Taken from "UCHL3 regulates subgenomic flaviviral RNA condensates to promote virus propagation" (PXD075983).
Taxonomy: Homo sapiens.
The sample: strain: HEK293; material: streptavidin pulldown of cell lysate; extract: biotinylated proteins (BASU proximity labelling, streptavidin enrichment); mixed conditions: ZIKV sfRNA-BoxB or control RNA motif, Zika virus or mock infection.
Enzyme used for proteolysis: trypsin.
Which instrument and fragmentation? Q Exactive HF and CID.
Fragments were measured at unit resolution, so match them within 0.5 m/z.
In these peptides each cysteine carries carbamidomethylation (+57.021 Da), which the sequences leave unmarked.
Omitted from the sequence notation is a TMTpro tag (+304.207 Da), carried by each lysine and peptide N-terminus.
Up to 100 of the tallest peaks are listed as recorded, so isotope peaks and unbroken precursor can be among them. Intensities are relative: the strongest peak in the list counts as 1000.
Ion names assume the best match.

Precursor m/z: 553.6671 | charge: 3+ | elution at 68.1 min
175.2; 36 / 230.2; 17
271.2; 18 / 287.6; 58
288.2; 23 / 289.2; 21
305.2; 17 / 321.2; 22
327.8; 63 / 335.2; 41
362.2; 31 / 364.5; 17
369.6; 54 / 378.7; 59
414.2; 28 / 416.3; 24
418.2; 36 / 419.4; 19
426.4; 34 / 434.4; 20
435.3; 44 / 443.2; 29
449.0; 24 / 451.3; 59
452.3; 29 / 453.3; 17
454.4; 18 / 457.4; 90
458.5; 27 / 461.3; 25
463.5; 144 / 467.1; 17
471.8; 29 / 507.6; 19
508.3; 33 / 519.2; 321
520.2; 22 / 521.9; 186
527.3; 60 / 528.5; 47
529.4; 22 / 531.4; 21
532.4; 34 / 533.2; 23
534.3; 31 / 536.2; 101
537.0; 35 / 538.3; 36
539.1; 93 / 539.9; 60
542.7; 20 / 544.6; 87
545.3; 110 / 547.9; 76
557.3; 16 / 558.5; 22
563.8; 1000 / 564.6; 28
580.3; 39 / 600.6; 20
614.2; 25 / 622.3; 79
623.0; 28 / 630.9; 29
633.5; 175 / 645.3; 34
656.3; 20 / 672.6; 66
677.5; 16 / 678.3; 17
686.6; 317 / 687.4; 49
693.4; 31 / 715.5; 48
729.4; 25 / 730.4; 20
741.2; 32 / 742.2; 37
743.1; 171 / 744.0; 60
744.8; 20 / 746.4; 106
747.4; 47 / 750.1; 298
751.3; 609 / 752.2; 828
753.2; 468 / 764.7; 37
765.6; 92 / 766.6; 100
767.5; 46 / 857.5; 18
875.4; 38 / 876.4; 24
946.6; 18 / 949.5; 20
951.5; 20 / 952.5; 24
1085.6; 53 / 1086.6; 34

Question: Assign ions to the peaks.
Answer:
y1 +R: 175.2
y2 +I: 288.2
y3 +Q: 416.3
y4 +Q: 544.6
y5 +T: 645.3
y6 +T: 746.4
y7 +E: 875.4
y9 +PL: 1085.6
b1 +I: 418.2
b5 2+: 457.4
b9 2+: 686.6
b10 2+ +I: 743.1
b4-H2O: 766.6
y6 isotope: 747.4
y7 isotope: 876.4
y9 isotope: 1086.6

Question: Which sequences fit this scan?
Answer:
* IRPLETTQQIR (prob. 99%)